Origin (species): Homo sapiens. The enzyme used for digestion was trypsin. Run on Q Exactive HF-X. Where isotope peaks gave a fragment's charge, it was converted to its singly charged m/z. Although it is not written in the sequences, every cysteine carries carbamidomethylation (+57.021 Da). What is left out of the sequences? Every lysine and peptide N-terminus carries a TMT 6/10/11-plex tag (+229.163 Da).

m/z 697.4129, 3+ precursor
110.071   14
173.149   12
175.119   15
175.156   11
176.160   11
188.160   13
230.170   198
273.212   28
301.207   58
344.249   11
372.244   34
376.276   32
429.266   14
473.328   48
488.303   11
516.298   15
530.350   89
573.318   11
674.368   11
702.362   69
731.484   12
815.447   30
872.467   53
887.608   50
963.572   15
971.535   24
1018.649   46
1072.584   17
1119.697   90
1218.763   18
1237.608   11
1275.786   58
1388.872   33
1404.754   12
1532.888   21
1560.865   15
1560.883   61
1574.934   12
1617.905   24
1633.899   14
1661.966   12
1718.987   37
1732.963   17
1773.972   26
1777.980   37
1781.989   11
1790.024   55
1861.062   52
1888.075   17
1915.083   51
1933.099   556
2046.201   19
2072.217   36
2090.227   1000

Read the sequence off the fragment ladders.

The precursor m/z of 697.4129 at charge 3+ translates to a neutral mass of 2089.217 Da.

Start at 19.018 (water plus a proton) and follow the y series from the C-terminus:
y1 376.276: +357.258 = K(+229.16)
y2 473.328: +97.052 = P
y3 530.350: +57.022 = G
y4 887.608: +357.258 = K(+229.16)
y5 1018.649: +131.041 = M
y6 1119.697: +101.048 = T
y7 1218.763: +99.066 = V
y8 1275.786: +57.023 = G
y9 1388.872: +113.086 = L/I
y? 1574.934: +186.062 = a gap (could be W, or A + D, or E + G, in either order)
y? 1661.966: +87.032 = S
y? 1718.987: +57.021 = G
y? 1790.024: +71.037 = A
Whole peptide (MH+) minus the last y ion: 300.20 = A with the terminal +229.16

Beginning at a proton (1.007), read the b ions from the N-terminus:
b1 301.207: +300.200 = A with the terminal +229.16
b2 372.244: +71.037 = A
b3 429.266: +57.022 = G
b4 516.298: +87.032 = S
b5 573.318: +57.020 = G
b6 702.362: +129.044 = E
b7 815.447: +113.085 = L/I
b8 872.467: +57.020 = G
b9 971.535: +99.068 = V
b10 1072.584: +101.049 = T
b12 1560.883: +488.299 = a gap (could be K(+229.16) + M, in either order)
b13 1617.905: +57.022 = G
The last b ion falls 454.31 short of MH+ minus water, which corresponds to a gap (could be K(+229.16) + P, in either order)

The match is AAGSGELGVTMKGPK (calculated mass 2089.217 Da). The masses do not tell L from I, so that choice is not read from the ladders.

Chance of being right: 0.99
Explained peaks: 2090.23: parent+, 230.17: tag ion, 1119.70: y6+, 530.35: y3+, 702.36: b6+, 1560.88: b12+, 301.21: b1+, 1275.79: y8+, 1790.02: y14+, 872.47: b8+, 887.61: y4+, 473.33: y2+, 1018.65: y5+, 1718.99: y13+, 372.24: b2+, 1388.87: y9+, 376.28: y1+, 815.45: b7+, 273.21: a1+, 971.54: b9+, 1617.91: b13+, 1532.89: a12+, 1218.76: y7+, 1072.58: b10+, 516.30: b4+, 429.27: b3+, 1661.97: y12+, 1574.93: y11+, 573.32: b5+, 674.37: a6+, 344.25: a2+, 488.30: a4+